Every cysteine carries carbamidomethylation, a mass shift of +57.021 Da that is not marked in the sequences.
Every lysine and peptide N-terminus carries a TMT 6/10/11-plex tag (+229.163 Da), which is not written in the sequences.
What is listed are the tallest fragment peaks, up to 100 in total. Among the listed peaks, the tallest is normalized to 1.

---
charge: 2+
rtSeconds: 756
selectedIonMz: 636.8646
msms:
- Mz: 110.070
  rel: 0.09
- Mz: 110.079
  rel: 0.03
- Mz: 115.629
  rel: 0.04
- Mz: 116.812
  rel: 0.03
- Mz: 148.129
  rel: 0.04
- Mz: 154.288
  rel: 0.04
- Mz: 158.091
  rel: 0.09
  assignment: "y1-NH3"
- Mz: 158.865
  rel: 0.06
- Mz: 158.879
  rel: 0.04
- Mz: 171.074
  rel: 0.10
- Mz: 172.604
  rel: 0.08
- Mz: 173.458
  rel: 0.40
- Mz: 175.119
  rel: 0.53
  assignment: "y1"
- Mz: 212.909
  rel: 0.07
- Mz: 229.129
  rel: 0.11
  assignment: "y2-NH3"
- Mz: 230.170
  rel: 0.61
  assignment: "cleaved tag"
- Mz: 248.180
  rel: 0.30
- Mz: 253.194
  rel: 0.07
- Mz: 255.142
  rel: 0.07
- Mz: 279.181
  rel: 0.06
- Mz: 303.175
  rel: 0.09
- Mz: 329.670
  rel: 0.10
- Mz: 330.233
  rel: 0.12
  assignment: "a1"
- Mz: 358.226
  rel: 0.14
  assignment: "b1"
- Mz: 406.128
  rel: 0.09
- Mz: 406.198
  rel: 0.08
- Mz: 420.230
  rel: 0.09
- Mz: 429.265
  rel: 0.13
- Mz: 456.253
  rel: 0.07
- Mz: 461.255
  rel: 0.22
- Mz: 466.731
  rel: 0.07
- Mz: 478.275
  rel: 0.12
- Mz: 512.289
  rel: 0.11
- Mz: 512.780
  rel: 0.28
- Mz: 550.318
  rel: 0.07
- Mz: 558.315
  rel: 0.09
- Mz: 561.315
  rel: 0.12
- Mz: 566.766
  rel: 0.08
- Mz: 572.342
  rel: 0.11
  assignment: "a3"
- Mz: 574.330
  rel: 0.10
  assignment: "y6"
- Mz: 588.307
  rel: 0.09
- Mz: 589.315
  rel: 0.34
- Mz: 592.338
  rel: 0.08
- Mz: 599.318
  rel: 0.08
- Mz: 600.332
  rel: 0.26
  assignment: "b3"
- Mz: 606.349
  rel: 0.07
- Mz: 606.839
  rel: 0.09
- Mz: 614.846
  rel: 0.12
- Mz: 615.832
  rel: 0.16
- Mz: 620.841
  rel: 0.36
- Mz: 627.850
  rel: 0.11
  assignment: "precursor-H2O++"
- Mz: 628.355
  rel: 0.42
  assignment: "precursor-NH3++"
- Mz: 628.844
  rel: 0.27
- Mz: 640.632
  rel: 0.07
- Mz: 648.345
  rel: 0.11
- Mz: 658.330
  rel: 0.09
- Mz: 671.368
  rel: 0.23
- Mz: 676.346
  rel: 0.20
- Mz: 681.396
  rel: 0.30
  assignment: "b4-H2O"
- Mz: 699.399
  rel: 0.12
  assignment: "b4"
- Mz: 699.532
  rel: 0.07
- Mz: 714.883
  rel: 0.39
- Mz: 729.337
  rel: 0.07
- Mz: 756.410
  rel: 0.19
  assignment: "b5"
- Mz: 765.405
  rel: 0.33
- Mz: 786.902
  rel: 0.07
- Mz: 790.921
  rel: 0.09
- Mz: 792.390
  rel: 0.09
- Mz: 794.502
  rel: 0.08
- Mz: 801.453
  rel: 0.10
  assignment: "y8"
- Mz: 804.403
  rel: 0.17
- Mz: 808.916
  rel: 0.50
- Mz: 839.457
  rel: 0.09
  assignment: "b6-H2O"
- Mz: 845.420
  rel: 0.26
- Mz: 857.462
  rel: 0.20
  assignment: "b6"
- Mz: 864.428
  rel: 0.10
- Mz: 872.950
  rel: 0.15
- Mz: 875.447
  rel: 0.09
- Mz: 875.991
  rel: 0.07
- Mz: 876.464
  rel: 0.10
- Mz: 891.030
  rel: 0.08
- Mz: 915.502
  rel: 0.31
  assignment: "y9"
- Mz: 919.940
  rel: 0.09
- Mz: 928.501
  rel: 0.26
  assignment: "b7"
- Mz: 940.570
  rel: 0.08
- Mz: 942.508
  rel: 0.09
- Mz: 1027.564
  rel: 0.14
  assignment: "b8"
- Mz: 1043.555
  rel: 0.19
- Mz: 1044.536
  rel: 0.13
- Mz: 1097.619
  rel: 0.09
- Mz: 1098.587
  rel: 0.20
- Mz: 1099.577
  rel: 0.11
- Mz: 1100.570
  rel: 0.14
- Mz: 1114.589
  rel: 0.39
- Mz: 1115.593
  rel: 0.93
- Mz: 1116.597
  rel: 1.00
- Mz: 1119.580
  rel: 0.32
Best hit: QNQVGTAVAR
Estimated probability: 99%
Could also be: n/a
Calculated mass: 1271.7149 Da; Mass error: -0.2 ppm; Bonds covered: 9 of 9; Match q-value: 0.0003; Neutral mass: 1271.715 Da
Probably mixed in: GSSQSQQSTSTGSSTARPGLAAPR, charge 4, m/z 637.83; its peaks: b3 461.255, b4 589.315, b5 676.346, b6 804.403

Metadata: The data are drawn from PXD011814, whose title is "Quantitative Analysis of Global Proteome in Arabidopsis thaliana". Derived from Arabidopsis thaliana. Experimental condition: material: seedling. Digestion protease: trypsin. Setup: Q Exactive, HCD.